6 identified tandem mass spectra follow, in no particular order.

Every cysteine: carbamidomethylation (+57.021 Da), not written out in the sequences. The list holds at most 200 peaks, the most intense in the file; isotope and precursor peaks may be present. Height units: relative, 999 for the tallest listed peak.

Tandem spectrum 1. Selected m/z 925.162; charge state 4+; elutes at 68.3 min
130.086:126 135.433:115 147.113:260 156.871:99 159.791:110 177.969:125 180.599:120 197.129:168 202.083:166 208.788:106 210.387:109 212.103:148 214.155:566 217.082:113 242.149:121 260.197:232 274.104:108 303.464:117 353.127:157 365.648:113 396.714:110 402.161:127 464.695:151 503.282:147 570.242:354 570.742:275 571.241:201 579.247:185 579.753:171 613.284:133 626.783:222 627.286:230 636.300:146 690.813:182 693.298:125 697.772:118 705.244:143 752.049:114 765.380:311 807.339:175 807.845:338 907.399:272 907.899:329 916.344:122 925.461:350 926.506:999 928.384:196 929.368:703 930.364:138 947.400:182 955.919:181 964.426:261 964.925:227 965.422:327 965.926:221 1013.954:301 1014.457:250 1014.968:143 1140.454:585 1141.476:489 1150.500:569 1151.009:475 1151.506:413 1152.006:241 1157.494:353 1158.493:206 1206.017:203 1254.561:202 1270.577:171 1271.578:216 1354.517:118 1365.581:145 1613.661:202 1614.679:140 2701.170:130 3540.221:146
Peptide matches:
1. QISSYHDDPNLQGSEVNSLNDDCTDKFDNEIK	90%
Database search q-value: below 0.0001
Protein: Chromodomain-helicase-DNA-binding protein 7 (LOC113501251, A0A7E5WBN9)
Taxon: Trichoplusia ni
Labelled peaks:
b8-NH3+ 929.368
b10-NH3+ 1140.454
y20++ 1150.500
a2+ 214.155
y20++ isotope 1151.009
y20++ 2nd isotope 1151.506
b10-H2O++ 570.242
b10+ 1157.494
y13++ isotope 807.845
y15++ isotope 907.899
y16++ 2nd isotope 965.422
y6+ 765.380
y17++ 1013.954
b10-H2O++ isotope 570.742
y15++ 907.399
y16++ 964.426
y1+ 147.113
y17++ isotope 1014.457
y20++ 3rd isotope 1152.006
y2+ 260.197
b11-H2O++ isotope 627.286
y16++ isotope 964.925
b11-H2O++ 626.783
y16++ 3rd isotope 965.926
b11+ isotope 1271.578
b10+ isotope 1158.493
b22-H2O++ 1206.017
y13+ 1613.661
b10-H2O++ 2nd isotope 571.241
b8-H2O+ 928.384
b10++ 579.247
b12-H2O++ 690.813
y16-NH3++ 955.919
y13++ 807.339
b10++ isotope 579.753
b11+ 1270.577
int(NS) 202.083
b8-H2O++ 464.695
int(PN) 212.103
y4+ 503.282
b8-NH3+ isotope 930.364
int(QGSE) 402.161
y1-NH3+ 130.086
b2+ 242.149
int(SE) 217.082
int(GSE) 274.104

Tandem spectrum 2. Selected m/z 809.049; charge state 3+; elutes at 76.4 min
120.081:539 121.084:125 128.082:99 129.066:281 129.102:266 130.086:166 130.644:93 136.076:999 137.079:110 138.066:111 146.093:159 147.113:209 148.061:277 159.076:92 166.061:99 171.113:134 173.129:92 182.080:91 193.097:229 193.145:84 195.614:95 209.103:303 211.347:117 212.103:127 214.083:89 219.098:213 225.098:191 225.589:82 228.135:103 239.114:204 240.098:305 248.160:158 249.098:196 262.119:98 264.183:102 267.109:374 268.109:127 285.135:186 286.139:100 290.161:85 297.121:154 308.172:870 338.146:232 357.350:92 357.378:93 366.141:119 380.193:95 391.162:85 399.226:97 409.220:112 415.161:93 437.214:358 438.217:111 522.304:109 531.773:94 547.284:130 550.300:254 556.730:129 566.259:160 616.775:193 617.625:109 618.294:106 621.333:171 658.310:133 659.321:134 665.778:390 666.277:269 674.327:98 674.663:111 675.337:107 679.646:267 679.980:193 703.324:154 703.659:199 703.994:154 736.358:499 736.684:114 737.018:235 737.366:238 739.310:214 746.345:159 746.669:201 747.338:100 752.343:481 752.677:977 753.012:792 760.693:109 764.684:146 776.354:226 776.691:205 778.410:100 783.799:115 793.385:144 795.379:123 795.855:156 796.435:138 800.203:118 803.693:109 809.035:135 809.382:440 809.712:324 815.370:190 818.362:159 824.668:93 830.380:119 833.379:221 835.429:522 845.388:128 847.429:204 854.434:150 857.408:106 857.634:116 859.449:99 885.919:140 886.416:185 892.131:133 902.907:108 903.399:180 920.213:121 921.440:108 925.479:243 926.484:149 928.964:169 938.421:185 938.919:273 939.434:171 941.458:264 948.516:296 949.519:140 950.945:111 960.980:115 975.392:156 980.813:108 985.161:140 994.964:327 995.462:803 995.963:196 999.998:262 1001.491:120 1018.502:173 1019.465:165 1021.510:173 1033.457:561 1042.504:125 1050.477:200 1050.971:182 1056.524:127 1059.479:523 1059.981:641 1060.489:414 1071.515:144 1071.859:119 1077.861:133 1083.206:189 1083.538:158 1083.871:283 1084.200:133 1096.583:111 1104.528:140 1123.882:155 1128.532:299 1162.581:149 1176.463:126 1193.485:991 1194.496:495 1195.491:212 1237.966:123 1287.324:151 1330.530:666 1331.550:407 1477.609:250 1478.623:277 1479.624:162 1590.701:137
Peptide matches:
1. VAHELADVLFHCSQARADADAE	99%
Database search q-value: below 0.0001
Protein: Trithorax group protein osa (LOC113499557, A0A7E5W5B5)
Taxon: Trichoplusia ni
Labelled peaks:
y11+ 1193.485
y20+++ isotope 752.677
b3+ 308.172
y20+++ 2nd isotope 753.012
y12+ 1330.530
y19++ isotope 1059.981
y10+ 1033.457
imm. F 120.081
y19++ 1059.479
b8+ 835.429
b7+ 736.358
y11+ isotope 1194.496
y20+++ 752.343
y19++ 2nd isotope 1060.489
y12++ 665.778
b4+ 437.214
y18++ 994.964
b9+ 948.516
y1+ 148.061
y13+ isotope 1478.623
y17++ isotope 938.919
y12++ isotope 666.277
b5+ 550.300
y13+ 1477.609
b7+ isotope 737.366
int(AHE) 338.146
y13++ 739.310
y2+ 219.098
y11+ 2nd isotope 1195.491
y19-H2O++ 1050.477
y17++ 938.421
y19-H2O++ isotope 1050.971
b6+ 621.333
y13+ 2nd isotope 1479.624
y8+ 818.362
y14++ 795.855
b9+ isotope 949.519
y14+ 1590.701
b2+ 171.113
y15++ 845.388
y11-NH3+ 1176.463
imm. F isotope 121.084
b14-H2O++ 795.379
b8-H2O++ 409.220
b4+ isotope 438.217
a5+ 522.304
y16++ 902.907
y7+ 747.338
int(ADV) 286.139
int(LADV) 399.226
int(HEL) 380.193
b3-H2O+ 290.161

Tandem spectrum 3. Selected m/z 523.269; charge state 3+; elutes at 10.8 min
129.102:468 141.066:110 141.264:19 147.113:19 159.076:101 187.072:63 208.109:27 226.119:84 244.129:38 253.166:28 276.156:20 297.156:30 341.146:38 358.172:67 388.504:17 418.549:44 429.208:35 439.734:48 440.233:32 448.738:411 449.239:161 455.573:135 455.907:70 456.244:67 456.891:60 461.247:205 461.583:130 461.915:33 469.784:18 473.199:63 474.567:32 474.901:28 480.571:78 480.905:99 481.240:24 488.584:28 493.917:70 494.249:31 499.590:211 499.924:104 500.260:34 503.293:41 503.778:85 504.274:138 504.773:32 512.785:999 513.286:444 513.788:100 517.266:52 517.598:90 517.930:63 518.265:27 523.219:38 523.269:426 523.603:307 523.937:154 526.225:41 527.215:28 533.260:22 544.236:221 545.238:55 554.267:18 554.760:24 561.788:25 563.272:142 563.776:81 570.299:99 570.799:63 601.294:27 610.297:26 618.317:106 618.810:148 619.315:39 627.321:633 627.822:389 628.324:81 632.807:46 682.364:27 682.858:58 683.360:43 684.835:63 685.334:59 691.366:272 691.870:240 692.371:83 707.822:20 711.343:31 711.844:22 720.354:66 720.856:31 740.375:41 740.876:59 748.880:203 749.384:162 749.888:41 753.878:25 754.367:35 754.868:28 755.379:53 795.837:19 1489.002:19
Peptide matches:
1. ADKNDIRHDRAEK	99%
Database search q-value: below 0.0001
Protein: Uncharacterized protein LOC113496134 (LOC113496134, A0A7E5VRY9)
Taxon: Trichoplusia ni
Labelled peaks:
y8++ 512.785
y10++ 627.321
y1-H2O+ 129.102
y8++ isotope 513.286
precursor+++ 523.269
y10++ isotope 627.822
precursor+++ isotope 523.603
y11++ 691.366
y11++ isotope 691.870
b5+ 544.236
y12+++ 499.590
y11+++ 461.247
y12++ 748.880
y12++ isotope 749.384
precursor+++ 2nd isotope 523.937
y10-NH3++ 618.810
y8-NH3++ 504.274
y11+++ isotope 461.583
y5+ 618.317
y12+++ isotope 499.924
a2+ 159.076
y8++ 2nd isotope 513.788
y9++ 570.299
precursor-NH3+++ 517.598
y8-H2O++ 503.778
y11++ 2nd isotope 692.371
y10++ 2nd isotope 628.324
int(DKN) 358.172
y9++ isotope 570.799
int(DKND) 473.199
precursor-NH3+++ isotope 517.930
b2+ 187.072
y12-NH3++ isotope 740.876
y11-NH3++ 682.858
b5+ isotope 545.238
y6+ 755.379
precursor-H2O+++ 517.266
y10+++ 418.549
y11-NH3++ isotope 683.360
y12-NH3++ 740.375
y4+ 503.293
y12++ 2nd isotope 749.888
b5-H2O+ 526.225
y10-NH3++ isotope 619.315
int(DK) 244.129
b4+ 429.208
y12+++ 2nd isotope 500.260
y11+++ 2nd isotope 461.915
y8-NH3++ isotope 504.773
b12++ 711.343
b3-H2O+ 297.156
b5-NH3+ 527.215
precursor-NH3+++ 2nd isotope 518.265
y5-NH3+ 601.294
y11-H2O++ 682.364
y9-NH3++ 561.788
b9++ 533.260
b12++ isotope 711.844
y2+ 276.156
y1+ 147.113

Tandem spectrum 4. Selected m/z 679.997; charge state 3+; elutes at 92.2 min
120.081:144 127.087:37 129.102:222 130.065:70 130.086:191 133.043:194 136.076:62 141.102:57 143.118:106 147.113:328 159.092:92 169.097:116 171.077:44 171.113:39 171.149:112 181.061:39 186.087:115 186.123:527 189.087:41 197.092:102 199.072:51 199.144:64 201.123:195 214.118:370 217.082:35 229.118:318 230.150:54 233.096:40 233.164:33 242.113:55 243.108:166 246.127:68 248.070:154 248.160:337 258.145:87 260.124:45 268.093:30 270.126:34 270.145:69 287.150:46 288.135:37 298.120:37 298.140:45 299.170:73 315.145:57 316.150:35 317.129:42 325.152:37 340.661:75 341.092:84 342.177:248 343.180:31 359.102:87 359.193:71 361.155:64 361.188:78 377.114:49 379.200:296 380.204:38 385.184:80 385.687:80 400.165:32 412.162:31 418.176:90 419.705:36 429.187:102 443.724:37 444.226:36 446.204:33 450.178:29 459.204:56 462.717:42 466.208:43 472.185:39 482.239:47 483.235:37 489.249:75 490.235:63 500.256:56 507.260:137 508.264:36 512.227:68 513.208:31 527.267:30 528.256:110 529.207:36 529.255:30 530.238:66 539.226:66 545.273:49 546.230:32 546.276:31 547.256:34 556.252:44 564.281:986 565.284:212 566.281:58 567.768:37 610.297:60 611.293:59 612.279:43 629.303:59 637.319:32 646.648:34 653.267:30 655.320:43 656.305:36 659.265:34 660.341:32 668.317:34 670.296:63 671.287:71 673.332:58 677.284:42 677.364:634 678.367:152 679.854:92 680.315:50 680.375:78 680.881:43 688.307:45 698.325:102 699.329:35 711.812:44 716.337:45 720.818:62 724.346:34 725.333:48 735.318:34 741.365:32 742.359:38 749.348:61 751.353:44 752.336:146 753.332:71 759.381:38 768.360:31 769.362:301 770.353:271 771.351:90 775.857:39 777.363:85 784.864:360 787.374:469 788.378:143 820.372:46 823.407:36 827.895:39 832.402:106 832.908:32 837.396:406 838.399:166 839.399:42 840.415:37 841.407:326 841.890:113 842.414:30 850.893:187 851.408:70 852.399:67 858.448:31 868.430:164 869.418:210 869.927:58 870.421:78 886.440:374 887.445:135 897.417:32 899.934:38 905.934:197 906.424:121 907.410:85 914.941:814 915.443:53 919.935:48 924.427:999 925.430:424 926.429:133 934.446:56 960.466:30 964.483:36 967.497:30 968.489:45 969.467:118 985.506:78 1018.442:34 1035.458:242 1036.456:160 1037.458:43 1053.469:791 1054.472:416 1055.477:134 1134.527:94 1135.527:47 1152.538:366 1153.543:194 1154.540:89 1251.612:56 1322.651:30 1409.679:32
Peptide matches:
1. VNQWTSAVVESCLGQMTK	99%
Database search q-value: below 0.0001
Protein: Dynein light chain Tctex-type (LOC113499168, A0A7E5W3Y5)
Taxon: Trichoplusia ni
Labelled peaks:
y8+ 924.427
y5+ 564.281
y9+ 1053.469
y6+ 677.364
a2+ 186.123
b7+ 787.374
y8+ isotope 925.430
y9+ isotope 1054.472
y7+ 837.396
b8+ 886.440
b2+ 214.118
y10+ 1152.538
y2+ 248.160
y1+ 147.113
int(VE) 229.118
b7-H2O+ 769.362
y3+ 379.200
b7-NH3+ 770.353
b3+ 342.177
y9-H2O+ 1035.458
y1-H2O+ 129.102
y5+ isotope 565.284
b8-NH3+ 869.418
int(VE-CO) 201.123
y10+ isotope 1153.543
imm. C(cam) 133.043
y1-NH3+ 130.086
int(NQ) 243.108
y7+ isotope 838.399
b8-H2O+ 868.430
y9-H2O+ isotope 1036.456
int(SC) 248.070
y6+ isotope 678.367
b7+ isotope 788.378
y4+ 507.260
b8+ isotope 887.445
y9+ 2nd isotope 1055.477
y8+ 2nd isotope 926.429
y8-H2O+ 906.424
int(GQ) 186.087
int(VV-CO) 171.149
b4+ 528.256
int(AV-CO) 143.118
b6-H2O+ 698.325
int(NQW) 429.187
b2-NH3+ 197.092
y10-H2O+ 1134.527
imm. W 159.092
b7-NH3+ isotope 771.351
int(SCLG) 418.176
y10+ 2nd isotope 1154.540
int(ESC-H2O) 359.102
int(SAV) 258.145
y3-H2O+ 361.188
b8-NH3+ isotope 870.421
b9+ 985.506
y4-H2O+ 489.249
int(LGQ) 299.170
int(TSAV) 359.193
int(NQWT) 530.238
int(SCL) 361.155
int(VV) 199.144
y4-NH3+ 490.235
b5+ 629.303
int(QW) 315.145
int(CLGQ) 459.204
y11+ 1251.612
int(TSA-H2O) 242.113
y2-H2O+ 230.150
int(ES-H2O) 199.072
int(ESC) 377.114
y10-H2O+ isotope 1135.527
y7-NH3+ 820.372
int(QW-CO) 287.150
b9-NH3+ 968.489
int(VES-H2O) 298.140
b6+ 716.337
int(TSA) 260.124
int(TS-H2O) 171.077
y9-H2O+ 2nd isotope 1037.458
b5-NH3+ 612.279
int(GQM) 317.129
y7+ 2nd isotope 839.399
y8++ 462.717
int(TS) 189.087
int(MT) 233.096
int(AV) 171.113
a7+ 759.381
y3+ isotope 380.204
b3-NH3+ 325.152
y10-H2O++ 567.768
int(WT) 288.135
y4+ isotope 508.264
int(VES) 316.150
int(ES) 217.082
b6-H2O+ isotope 699.329
int(WT-H2O) 270.126
y5-NH3+ 547.256
int(WTSA) 446.204
y6-NH3+ 660.341
y13+ 1409.679
b3+ isotope 343.180
a8+ 858.448
b4+ isotope 529.255
b9-H2O+ 967.497
y12+ 1322.651

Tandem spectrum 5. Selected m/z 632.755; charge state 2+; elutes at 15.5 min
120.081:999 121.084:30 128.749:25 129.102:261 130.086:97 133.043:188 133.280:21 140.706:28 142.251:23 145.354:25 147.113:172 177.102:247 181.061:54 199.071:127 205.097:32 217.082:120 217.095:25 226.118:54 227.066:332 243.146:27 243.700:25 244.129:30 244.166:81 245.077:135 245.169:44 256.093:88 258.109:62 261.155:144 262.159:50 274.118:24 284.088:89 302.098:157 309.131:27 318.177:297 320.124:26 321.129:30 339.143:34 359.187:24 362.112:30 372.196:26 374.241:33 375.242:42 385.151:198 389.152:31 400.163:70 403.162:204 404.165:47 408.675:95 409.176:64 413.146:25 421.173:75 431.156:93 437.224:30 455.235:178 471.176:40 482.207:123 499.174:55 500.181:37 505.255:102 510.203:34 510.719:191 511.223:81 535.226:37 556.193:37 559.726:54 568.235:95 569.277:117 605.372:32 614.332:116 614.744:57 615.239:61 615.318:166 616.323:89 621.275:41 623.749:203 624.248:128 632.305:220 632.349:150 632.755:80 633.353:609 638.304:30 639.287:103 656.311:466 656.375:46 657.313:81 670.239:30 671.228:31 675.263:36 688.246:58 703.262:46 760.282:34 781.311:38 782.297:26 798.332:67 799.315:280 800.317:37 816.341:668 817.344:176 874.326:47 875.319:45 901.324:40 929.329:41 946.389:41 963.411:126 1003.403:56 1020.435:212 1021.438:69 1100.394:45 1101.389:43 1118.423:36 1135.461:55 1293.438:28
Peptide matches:
1. EDGFCSNHGNK	99%
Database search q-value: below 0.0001
Protein: E3 ubiquitin-protein ligase (LOC113498820, A0A7E5W2M6)
Taxon: Trichoplusia ni
Labelled peaks:
imm. F 120.081
y7+ 816.341
y6+ 656.311
b2-H2O+ 227.066
y3+ 318.177
y7-NH3+ 799.315
y1-H2O+ 129.102
int(GF-CO) 177.102
y9+ 1020.435
precursor-H2O++ 623.749
y9++ 510.719
imm. C(cam) 133.043
y4+ 455.235
y7+ isotope 817.344
y1+ 147.113
b3+ 302.098
y2+ 261.155
b2+ 245.077
precursor-H2O++ isotope 624.248
y8+ 963.411
y8++ 482.207
a2+ 217.082
y5+ 569.277
y6-NH3+ 639.287
y1-NH3+ 130.086
y7++ 408.675
y10++ 568.235
b4-H2O+ 431.156
b3-H2O+ 284.088
y9++ isotope 511.223
y6+ isotope 657.313
precursor++ 632.755
y7-NH3++ 400.163
y9+ isotope 1021.438
y7-H2O+ 798.332
y7++ isotope 409.176
y9-NH3+ 1003.403
int(CSNH) 499.174
y10+ 1135.461
y2+ isotope 262.159
b10-H2O+ 1100.394
b10-H2O+ isotope 1101.389
b8-H2O+ 929.329
y8-NH3+ 946.389
int(CSNH) isotope 500.181
y7-NH3+ isotope 800.317
y10-NH3+ 1118.423
int(SNH) 339.143
int(GF) 205.097
imm. F isotope 121.084
y6-H2O+ 638.304
y2-NH3+ 244.129
int(SNH-H2O) 321.129
int(CSN) 362.112
y4-H2O+ 437.224
y2-H2O+ 243.146
int(NHG) 309.131
int(DGF) 320.124

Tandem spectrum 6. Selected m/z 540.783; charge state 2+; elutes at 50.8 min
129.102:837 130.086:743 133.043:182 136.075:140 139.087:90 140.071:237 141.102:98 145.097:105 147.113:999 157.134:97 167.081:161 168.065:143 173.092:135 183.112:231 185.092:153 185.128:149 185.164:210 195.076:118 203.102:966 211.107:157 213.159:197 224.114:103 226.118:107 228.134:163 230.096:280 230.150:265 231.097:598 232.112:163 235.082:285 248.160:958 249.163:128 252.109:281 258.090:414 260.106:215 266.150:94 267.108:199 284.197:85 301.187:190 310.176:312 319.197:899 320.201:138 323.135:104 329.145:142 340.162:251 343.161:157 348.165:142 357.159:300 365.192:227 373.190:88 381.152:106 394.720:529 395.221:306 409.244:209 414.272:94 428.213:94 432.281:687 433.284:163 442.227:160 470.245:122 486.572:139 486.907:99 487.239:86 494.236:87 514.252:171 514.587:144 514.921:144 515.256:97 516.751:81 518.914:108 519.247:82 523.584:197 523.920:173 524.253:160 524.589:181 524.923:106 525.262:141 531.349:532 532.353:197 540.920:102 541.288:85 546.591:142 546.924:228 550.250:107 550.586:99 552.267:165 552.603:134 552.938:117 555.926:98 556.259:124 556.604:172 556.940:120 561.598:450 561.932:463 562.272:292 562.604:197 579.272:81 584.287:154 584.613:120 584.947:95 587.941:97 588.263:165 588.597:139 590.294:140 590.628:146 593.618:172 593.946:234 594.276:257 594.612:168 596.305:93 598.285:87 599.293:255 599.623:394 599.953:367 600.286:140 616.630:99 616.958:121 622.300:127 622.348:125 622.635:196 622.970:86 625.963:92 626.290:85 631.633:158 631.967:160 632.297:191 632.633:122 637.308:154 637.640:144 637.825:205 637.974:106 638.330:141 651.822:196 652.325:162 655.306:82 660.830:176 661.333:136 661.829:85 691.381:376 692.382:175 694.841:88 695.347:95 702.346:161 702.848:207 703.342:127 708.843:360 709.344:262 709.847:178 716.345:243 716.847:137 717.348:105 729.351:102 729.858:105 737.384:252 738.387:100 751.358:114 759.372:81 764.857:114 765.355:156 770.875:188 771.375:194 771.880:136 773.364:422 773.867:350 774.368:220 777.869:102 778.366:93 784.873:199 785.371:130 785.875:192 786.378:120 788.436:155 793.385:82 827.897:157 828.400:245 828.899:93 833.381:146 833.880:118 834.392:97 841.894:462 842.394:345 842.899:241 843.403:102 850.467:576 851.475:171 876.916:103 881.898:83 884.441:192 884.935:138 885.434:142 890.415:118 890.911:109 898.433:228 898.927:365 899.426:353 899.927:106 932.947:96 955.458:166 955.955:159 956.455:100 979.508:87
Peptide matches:
1. TELDNVVYK	99%
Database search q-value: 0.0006
Protein: ATPase family AAA domain-containing protein 2-like isoform X1 (LOC113497829, A0A7E5VYJ1)
Taxon: Trichoplusia ni
Labelled peaks:
y1+ 147.113
a2+ 203.102
y1-H2O+ 129.102
y1-NH3+ 130.086
b2+ 231.097
y7+ 850.467
y2+ 310.176
y6+ 737.384
y3+ 409.244
y7+ isotope 851.475
imm. Y 136.075
y6+ isotope 738.387
y8+ 979.508

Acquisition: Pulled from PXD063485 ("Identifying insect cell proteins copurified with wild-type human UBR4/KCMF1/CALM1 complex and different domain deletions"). Origin (species): Trichoplusia ni. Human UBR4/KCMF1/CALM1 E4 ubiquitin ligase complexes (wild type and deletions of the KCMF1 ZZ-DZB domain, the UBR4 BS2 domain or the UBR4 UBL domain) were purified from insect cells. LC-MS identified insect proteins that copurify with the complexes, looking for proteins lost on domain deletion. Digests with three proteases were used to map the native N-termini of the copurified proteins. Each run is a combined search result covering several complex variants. Sample details: strain: High Five cells; material: purified recombinant human UBR4/KCMF1/CALM1 complex with copurified insect proteins; extract: HisTrap affinity and size-exclusion purification. Proteins were subjected to digestion with trypsin. Run on Orbitrap Exploris 480, fragmented with HCD.